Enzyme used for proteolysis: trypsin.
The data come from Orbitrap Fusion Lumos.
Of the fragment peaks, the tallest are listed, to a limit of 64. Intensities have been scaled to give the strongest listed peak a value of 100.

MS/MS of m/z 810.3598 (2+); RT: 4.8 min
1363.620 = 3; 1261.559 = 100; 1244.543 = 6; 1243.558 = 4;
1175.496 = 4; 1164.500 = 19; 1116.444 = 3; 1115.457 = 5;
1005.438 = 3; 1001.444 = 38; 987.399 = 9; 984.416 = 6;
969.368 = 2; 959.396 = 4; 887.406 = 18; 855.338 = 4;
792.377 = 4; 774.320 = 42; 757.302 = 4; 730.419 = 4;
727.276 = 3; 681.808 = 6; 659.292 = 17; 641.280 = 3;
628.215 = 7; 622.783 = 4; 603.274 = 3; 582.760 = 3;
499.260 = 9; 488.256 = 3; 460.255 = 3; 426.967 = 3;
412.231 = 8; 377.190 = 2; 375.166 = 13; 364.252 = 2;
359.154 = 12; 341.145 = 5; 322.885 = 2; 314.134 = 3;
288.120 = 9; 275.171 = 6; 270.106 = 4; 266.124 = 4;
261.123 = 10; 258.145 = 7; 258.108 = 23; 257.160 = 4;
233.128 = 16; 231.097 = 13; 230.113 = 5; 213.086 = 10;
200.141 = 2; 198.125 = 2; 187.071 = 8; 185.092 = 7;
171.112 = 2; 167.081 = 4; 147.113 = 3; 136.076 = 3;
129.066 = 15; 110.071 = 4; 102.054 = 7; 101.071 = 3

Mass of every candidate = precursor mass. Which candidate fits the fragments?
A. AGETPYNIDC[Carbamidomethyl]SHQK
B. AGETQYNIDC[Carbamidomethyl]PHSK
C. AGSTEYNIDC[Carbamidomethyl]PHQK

A
A count of matched b and y ions gives 15 for A, 6 for B and 4 for C.

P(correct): 99%
Labelled peaks: 147.11: y1, 275.17: y2, 412.23: y3, 499.26: y4, 659.29: y5, 774.32: y6, 887.41: y7, 1001.44: y8, 1164.50: y9, 582.76: y9^2, 1261.56: y10, 681.81: y11^2, 129.07: b2, 258.11: b3, 359.15: b4, 257.16: y2-H2O, 258.15: y2-NH3, 641.28: y5-H2O, 984.42: y8-NH3, 1243.56: y10-H2O, 1244.54: y10-NH3, 341.15: b4-H2O, 101.07: a2, 230.11: a3, 187.07: internal-GE, 213.09: internal-ET-H2O, 231.10: internal-ET, 233.13: internal-PY-CO, 261.12: internal-PY, 266.12: internal-HQ, 270.11: internal-GET-H2O, 288.12: internal-GET, 375.17: internal-PYN, 603.27: internal-PYNID, 102.05: imm. E, 110.07: imm. H, 136.08: imm. Y